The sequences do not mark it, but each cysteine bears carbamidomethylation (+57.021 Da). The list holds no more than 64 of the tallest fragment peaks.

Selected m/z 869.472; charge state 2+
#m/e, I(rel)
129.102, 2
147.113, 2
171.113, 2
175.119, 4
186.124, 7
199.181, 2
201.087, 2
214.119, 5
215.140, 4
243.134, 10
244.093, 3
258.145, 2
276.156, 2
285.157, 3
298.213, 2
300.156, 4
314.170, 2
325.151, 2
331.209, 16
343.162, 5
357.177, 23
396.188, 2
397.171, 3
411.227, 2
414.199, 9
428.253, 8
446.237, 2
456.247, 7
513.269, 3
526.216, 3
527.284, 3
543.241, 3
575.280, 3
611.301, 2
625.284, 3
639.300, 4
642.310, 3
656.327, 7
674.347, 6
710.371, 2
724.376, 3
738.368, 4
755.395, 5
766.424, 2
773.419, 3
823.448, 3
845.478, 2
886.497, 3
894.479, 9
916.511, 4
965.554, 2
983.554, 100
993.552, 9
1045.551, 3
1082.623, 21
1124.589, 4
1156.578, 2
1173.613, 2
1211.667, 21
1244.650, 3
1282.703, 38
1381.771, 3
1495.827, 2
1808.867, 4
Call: IENVAEVPLVVEDGVR [confident, 99%]
PTMs: none; Calculated mass: 1736.9309 Da; Backbone bonds with an ion: 13 of 15; Protein: Large ribosomal subunit protein uL4 (RPL4, P49669); Residues: 143-158; Protein's organism: Trypanosoma brucei
Fragment matches: {"int. VA": 171.11, "y1": 175.12, "int. NV-CO": 186.12, "int. AE": 201.09, "int. NV": 214.12, "a2": 215.14, "b2": 243.13, "int. EN": 244.09, "int. NVA": 285.16, "int. VAE": 300.16, "int. ENV-H2O": 325.15, "y3": 331.21, "int. ENV": 343.16, "b3": 357.18, "int. ENVA": 414.20, "a4": 428.25, "y4": 446.24, "b4": 456.25, "b5": 527.28, "y5": 575.28, "b6-NH3": 639.30, "b6": 656.33, "y6": 674.35, "b7-NH3": 738.37, "b7": 755.40, "y7": 773.42, "y8": 886.50, "y9": 983.55, "y10": 1082.62, "y11": 1211.67, "y12": 1282.70, "y13": 1381.77, "y14": 1495.83}

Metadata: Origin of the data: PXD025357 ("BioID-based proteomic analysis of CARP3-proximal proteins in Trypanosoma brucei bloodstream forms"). In terms of species, the sample is from Trypanosoma brucei. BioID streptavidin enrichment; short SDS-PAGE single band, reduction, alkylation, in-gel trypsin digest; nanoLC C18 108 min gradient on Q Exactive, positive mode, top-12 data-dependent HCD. Recorded for this sample: material: cells; time: bloodstream form. The enzyme used for digestion was trypsin. Recorded on Q Exactive. Peaks come from MaxQuant's processed lists, in which most multiply charged fragments are given as 1+.